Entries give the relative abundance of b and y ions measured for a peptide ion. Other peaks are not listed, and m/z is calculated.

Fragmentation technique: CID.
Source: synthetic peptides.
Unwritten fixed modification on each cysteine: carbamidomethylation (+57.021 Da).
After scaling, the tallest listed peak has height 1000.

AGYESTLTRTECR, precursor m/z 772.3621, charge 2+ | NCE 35
292.129 40 [b(3)+]
335.150 640 [y(2)+]
411.698 20 [y(6)++]
421.172 30 [b(4)+]
464.192 40 [y(3)+]
468.240 30 [y(7)++]
490.246 10 [b(9)++]
508.204 10 [b(5)+]
518.764 40 [y(8)++]
540.770 30 [b(10)++]
562.280 690 [y(9)++]
565.240 200 [y(4)+]
609.251 10 [b(6)+]
626.801 30 [y(10)++]
708.333 70 [y(11)++]
721.341 10 [y(5)+]
722.336 20 [b(7)+]
736.844 50 [y(12)++]
822.389 20 [y(6)+]
823.383 30 [b(8)+]
935.473 20 [y(7)+]
979.484 130 [b(9)+]
1036.520 20 [y(8)+]
1080.532 60 [b(10)+]
1209.575 1000 [b(11)+]
1369.605 100 [b(12)+]

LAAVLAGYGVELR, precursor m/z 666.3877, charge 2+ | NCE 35
256.166 70 [b(3)+]
288.203 90 [y(2)+]
355.234 180 [b(4)+]
397.214 20 [y(7)++]
417.246 200 [y(3)+]
468.318 260 [b(5)+]
489.274 50 [y(9)++]
516.314 340 [y(4)+]
538.809 50 [y(10)++]
539.355 480 [b(6)+]
573.336 470 [y(5)+]
574.327 160 [y(11)++]
596.377 150 [b(7)+]
609.846 110 [y(12)++]
736.399 230 [y(6)+]
759.440 280 [b(8)+]
793.420 1000 [y(7)+]
816.461 170 [b(9)+]
864.457 670 [y(8)+]
915.530 230 [b(10)+]
977.541 460 [y(9)+]
1044.572 120 [b(11)+]
1076.610 70 [y(10)+]
1147.647 40 [y(11)+]
1157.656 120 [b(12)+]

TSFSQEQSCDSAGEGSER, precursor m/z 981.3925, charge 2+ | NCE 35
304.162 30 [y(2)+]
391.194 70 [y(3)+]
423.187 30 [b(4)+]
448.215 550 [y(4)+]
534.207 30 [y(10)++]
551.246 90 [b(5)+]
577.258 180 [y(5)+]
577.723 30 [y(11)++]
634.279 910 [y(6)+]
680.289 130 [b(6)+]
705.316 420 [y(7)+]
706.273 160 [y(13)++]
770.302 110 [y(14)++]
792.348 680 [y(8)+]
808.347 210 [b(7)+]
813.818 400 [y(15)++]
887.353 570 [y(16)++]
895.379 120 [b(8)+]
907.375 440 [y(9)+]
930.869 50 [y(17)++]
1055.410 100 [b(9)+]
1067.406 510 [y(10)+]
1154.438 1000 [y(11)+]
1170.437 320 [b(10)+]
1257.469 110 [b(11)+]
1282.496 460 [y(12)+]
1328.506 250 [b(12)+]
1385.527 50 [b(13)+]
1411.539 390 [y(13)+]
1514.570 220 [b(14)+]
1539.598 60 [y(14)+]
1571.591 30 [b(15)+]
1626.630 40 [y(15)+]
1658.624 30 [b(16)+]
1787.666 40 [b(17)+]

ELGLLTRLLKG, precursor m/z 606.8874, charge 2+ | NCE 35
204.134 143 [y(2)+]
243.134 71 [b(2)+]
300.155 100 [b(3)+]
317.218 43 [y(3)+]
392.240 29 [b(7)++]
400.771 43 [y(7)++]
413.239 86 [b(4)+]
430.302 57 [y(4)+]
448.782 57 [b(8)++]
457.313 71 [y(8)++]
485.824 500 [y(9)++]
505.324 100 [b(9)++]
526.324 114 [b(5)+]
542.366 414 [y(10)++]
569.371 114 [b(10)++]
586.404 114 [y(5)+]
627.371 29 [b(6)+]
687.451 500 [y(6)+]
783.472 143 [b(7)+]
800.535 614 [y(7)+]
896.556 300 [b(8)+]
913.619 71 [y(8)+]
970.641 300 [y(9)+]
1009.640 1000 [b(9)+]

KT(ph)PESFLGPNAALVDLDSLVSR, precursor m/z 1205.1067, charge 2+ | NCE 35
361.219 30 [y(3)+]
407.169 30 [b(3)+]
474.303 40 [y(4)+]
536.212 70 [b(4)+]
561.336 610 [y(5)+]
611.779 10 [b(11)++]
623.244 40 [b(5)+]
629.854 20 [y(12)++]
676.362 120 [y(6)+]
686.875 20 [y(13)++]
735.402 50 [y(14)++]
753.374 20 [b(14)++]
763.912 20 [y(15)++]
770.312 30 [b(6)+]
789.446 570 [y(7)+]
810.887 30 [b(15)++]
820.454 30 [y(16)++]
867.429 20 [b(16)++]
883.396 130 [b(7)+]
893.989 20 [y(17)++]
904.473 490 [y(8)+]
937.505 90 [y(18)++]
940.418 90 [b(8)+]
968.459 30 [b(18)++]
1002.026 20 [y(19)++]
1003.542 300 [y(9)+]
1025.001 70 [b(19)++]
1037.470 10 [b(9)+]
1050.552 370 [y(20)++]
1074.535 40 [b(20)++]
1116.626 330 [y(10)+]
1118.051 210 [b(21)++]
1141.059 20 [y(21)++]
1151.513 80 [b(10)+]
1187.663 320 [y(11)+]
1222.550 20 [b(11)+]
1258.700 180 [y(12)+]
1293.588 70 [b(12)+]
1372.743 50 [y(13)+]
1406.672 60 [b(13)+]
1469.796 570 [y(14)+]
1505.740 100 [b(14)+]
1526.817 1000 [y(15)+]
1620.767 130 [b(15)+]
1639.901 330 [y(16)+]
1733.851 30 [b(16)+]
1786.970 150 [y(17)+]
1848.878 120 [b(17)+]
1874.002 230 [y(18)+]

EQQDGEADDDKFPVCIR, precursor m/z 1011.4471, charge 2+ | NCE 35
448.234 109 [y(3)+]
501.194 16 [b(4)+]
547.302 16 [y(4)+]
644.355 1000 [y(5)+]
668.322 16 [y(11)++]
687.258 31 [b(6)+]
758.295 16 [b(7)+]
761.354 641 [y(13)++]
791.423 359 [y(6)+]
818.867 62 [y(14)++]
873.322 47 [b(8)+]
882.896 62 [y(15)++]
919.518 359 [y(7)+]
946.926 31 [y(16)++]
988.349 78 [b(9)+]
1034.545 359 [y(8)+]
1103.376 62 [b(10)+]
1149.572 250 [y(9)+]
1231.471 47 [b(11)+]
1264.599 94 [y(10)+]
1335.636 172 [y(11)+]
1378.539 172 [b(12)+]
1464.679 16 [y(12)+]
1521.700 188 [y(13)+]
1574.661 31 [b(14)+]
1636.727 16 [y(14)+]

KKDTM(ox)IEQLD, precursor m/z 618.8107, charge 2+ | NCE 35
247.129 92 [y(2)+]
257.197 23 [b(2)+]
372.224 46 [b(3)+]
375.187 46 [y(3)+]
431.721 23 [b(7)++]
473.272 34 [b(4)+]
495.750 253 [b(8)++]
504.230 46 [y(4)+]
552.292 1000 [b(9)++]
733.391 218 [b(6)+]
764.349 11 [y(6)+]
862.434 230 [b(7)+]
865.397 34 [y(7)+]
990.492 230 [b(8)+]
1108.519 46 [y(9)+]

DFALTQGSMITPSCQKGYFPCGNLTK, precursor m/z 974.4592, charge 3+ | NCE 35
334.140 70 [b(3)+]
395.200 10 [y(7)++]
447.224 30 [b(4)+]
468.734 10 [y(8)++]
475.287 20 [y(4)+]
532.309 20 [y(5)+]
548.271 30 [b(5)+]
550.266 10 [y(9)++]
578.776 10 [y(10)++]
642.824 40 [y(11)++]
676.330 50 [b(6)+]
692.340 30 [y(6)+]
706.853 20 [y(12)++]
733.352 50 [b(7)+]
786.869 70 [y(13)++]
789.392 180 [y(7)+]
820.384 110 [b(8)+]
830.385 40 [y(14)++]
878.911 1000 [y(15)++]
883.416 70 [b(16)++]
911.927 40 [b(17)++]
929.435 850 [y(16)++]
936.461 210 [y(8)+]
951.424 110 [b(9)+]
985.977 130 [y(17)++]
993.458 30 [b(18)++]
1051.497 170 [y(18)++]
1064.508 170 [b(10)+]
1066.993 90 [b(19)++]
1095.013 250 [y(19)++]
1099.524 30 [y(9)+]
1115.519 90 [b(20)++]
1123.524 810 [y(20)++]
1156.546 80 [y(10)+]
1165.556 140 [b(11)+]
1187.553 360 [y(21)++]
1195.534 20 [b(21)++]
1224.045 30 [b(22)++]
1238.077 690 [y(22)++]
1262.609 20 [b(12)+]
1281.067 20 [b(23)++]
1284.641 50 [y(11)+]
1294.619 170 [y(23)++]
1330.137 70 [y(24)++]
1337.609 30 [b(24)++]
1349.641 20 [b(13)+]
1388.132 30 [b(25)++]
1403.672 10 [y(25)++]

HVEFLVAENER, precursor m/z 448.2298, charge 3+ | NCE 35
175.119 20 [y(1)+]
274.127 40 [y(4)++]
304.162 40 [y(2)+]
309.646 650 [y(5)++]
313.668 170 [b(5)++]
359.180 400 [y(6)++]
363.203 850 [b(6)++]
398.721 700 [b(7)++]
415.722 10 [y(7)++]
418.204 270 [y(3)+]
463.243 110 [b(8)++]
513.246 150 [b(4)+]
520.264 10 [b(9)++]
547.247 550 [y(4)+]
584.785 20 [b(10)++]
618.284 1000 [y(5)+]
626.330 950 [b(5)+]
717.353 160 [y(6)+]
725.398 570 [b(6)+]
796.435 60 [b(7)+]